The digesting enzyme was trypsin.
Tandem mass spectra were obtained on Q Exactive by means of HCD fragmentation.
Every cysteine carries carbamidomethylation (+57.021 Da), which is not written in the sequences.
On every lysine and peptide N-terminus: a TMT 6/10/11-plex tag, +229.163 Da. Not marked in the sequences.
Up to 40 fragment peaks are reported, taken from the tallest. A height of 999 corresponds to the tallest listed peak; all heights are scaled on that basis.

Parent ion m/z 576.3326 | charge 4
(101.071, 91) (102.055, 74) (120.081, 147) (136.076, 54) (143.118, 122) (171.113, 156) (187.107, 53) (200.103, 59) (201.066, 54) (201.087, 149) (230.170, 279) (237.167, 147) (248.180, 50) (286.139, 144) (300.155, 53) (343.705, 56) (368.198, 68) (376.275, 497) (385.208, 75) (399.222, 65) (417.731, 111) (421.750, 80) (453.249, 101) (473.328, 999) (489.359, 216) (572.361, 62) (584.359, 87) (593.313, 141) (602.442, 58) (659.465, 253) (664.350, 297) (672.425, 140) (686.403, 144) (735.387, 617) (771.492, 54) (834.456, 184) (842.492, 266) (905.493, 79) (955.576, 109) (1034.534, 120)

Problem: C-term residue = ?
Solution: That is lysine (K).

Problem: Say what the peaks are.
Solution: Q immonium 101.07, E immonium 102.06, Y immonium 136.08, int AV-CO 143.12, int AV 171.11, int AQ 200.10, int EA 201.09, tag ion 230.17, y2^2+ 237.17, int GLD 286.14, int VAE 300.16, y1 376.28, int GLDV 385.21, int LGLD 399.22, y2 473.33, y3-NH3 584.36, b3 593.31, b4 664.35, y4 672.43, b5 735.39, y5 771.49, b6 834.46, b7 905.49, b8 1034.53

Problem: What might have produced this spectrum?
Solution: AYEAAVAELGLDVVAQPK, very high

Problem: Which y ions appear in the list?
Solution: y1, y2, y4 and y5.

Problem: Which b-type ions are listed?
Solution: b3, b4, b5, b6, b7 and b8.

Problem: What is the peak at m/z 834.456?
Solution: m/z 834.456 represents b6, namely the first 6 residues (AYEAAV), charge 1+.